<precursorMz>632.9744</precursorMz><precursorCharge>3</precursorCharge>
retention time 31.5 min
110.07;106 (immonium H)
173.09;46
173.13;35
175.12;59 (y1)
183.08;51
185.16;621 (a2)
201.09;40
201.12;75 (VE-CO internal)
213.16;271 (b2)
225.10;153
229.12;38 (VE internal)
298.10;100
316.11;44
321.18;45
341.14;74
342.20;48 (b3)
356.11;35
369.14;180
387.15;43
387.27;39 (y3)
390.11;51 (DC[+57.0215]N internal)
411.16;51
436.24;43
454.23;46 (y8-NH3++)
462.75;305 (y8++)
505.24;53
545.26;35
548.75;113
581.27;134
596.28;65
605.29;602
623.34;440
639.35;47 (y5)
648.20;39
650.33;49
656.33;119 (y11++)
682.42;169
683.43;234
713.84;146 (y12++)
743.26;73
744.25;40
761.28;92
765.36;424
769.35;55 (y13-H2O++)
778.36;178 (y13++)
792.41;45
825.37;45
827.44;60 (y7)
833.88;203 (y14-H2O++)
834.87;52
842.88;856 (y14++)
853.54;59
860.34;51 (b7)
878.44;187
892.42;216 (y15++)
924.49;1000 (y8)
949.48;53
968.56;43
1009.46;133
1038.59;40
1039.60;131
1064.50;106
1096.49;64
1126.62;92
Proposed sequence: IVEEDC[+57.0215]NIPSTHDVIR (firm, 99%)
PTMs: carbamidomethylation on C6 | Molecular formula: C79H129N23O29S | Error: -1.8 ppm | Bonds covered: 11 of 15
Another precursor seems to contribute: HSADGIPPTVLR (2+), giving 225.10: b2, 411.16: b4, 581.27: b6, 682.42: y6, 1038.59: y10

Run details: The sample: run type: standard. Ion dissociation was performed by HCD. These are synthetic peptides, not a digest.